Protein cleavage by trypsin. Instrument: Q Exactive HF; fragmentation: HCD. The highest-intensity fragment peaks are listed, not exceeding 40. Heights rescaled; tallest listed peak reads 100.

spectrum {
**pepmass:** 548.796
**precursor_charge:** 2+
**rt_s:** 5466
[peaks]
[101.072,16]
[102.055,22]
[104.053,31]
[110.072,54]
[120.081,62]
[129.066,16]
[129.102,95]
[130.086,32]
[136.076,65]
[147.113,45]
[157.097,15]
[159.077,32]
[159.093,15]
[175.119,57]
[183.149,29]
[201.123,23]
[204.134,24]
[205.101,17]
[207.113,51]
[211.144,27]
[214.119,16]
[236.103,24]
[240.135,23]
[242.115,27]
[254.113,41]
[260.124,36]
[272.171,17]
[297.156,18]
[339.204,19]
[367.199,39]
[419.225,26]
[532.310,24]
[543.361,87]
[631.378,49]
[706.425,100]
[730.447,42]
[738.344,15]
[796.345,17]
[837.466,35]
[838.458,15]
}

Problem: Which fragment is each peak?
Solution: imm(M) (104.053) | imm(Y) (136.076) | b2 (159.077) | y1 (175.119) | b3-H2O (242.115) | b3 (260.124) | y5 (543.361) | y6 (706.425) | y7 (837.466)

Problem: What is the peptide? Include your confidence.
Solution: TGTMYGVIVR, high, 99%

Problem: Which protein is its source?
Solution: Plexin-A2 (PLXNA2, O75051), residues 165 to 174.